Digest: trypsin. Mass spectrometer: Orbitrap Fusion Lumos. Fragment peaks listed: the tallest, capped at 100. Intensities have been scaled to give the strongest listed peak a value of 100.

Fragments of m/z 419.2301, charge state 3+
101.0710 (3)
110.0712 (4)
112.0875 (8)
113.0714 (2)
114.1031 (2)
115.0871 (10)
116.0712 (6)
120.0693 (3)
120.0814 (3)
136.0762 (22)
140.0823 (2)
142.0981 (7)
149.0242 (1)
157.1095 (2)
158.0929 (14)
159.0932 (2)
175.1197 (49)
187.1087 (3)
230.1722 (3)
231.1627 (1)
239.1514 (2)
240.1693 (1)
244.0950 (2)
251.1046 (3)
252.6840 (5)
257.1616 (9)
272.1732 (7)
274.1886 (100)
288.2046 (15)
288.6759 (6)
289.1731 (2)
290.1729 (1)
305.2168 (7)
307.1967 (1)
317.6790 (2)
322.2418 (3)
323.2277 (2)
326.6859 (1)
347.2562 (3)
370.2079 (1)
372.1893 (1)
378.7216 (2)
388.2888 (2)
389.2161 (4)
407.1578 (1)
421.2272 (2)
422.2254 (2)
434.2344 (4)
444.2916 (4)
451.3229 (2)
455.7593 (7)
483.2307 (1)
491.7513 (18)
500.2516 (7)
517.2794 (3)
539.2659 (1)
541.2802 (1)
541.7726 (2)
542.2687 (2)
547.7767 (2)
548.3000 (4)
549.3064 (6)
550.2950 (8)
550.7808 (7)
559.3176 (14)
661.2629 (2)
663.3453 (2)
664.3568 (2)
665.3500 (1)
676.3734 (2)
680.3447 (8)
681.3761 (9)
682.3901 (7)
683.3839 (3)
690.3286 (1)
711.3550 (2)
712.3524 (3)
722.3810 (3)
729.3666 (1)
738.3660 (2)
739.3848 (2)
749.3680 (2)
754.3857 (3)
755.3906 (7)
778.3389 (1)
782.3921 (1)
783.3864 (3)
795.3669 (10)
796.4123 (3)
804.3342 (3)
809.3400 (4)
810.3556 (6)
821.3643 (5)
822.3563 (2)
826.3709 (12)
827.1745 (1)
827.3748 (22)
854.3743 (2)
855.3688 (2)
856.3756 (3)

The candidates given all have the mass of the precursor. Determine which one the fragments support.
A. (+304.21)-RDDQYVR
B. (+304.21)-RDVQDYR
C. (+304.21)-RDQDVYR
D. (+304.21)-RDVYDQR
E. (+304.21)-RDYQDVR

(+304.21)-RDYQDVR, listed as E.

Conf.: secure
Ion assignments: [(101.0710, "Imm-Q"), (112.0875, "Imm-R-NH3"), (136.0762, "Imm-Y"), (157.1095, "y(1)-H2O"), (158.0929, "y(1)-NH3"), (175.1197, "y(1)"), (231.1627, "b(1)^2+"), (244.0950, "int. QD"), (257.1616, "y(2)-NH3"), (274.1886, "y(2)"), (288.6759, "b(2)^2+"), (305.2168, "tag ion"), (370.2079, "b(3)^2+"), (372.1893, "y(3)-NH3"), (389.2161, "y(3)"), (407.1578, "int. DYQ"), (434.2344, "b(4)^2+"), (491.7513, "b(5)^2+"), (500.2516, "y(4)-NH3"), (517.2794, "y(4)"), (541.2802, "b(6)^2+"), (559.3176, "b(2)-NH3"), (680.3447, "y(5)"), (722.3810, "b(3)-NH3"), (778.3389, "y(6)-NH3"), (795.3669, "y(6)")]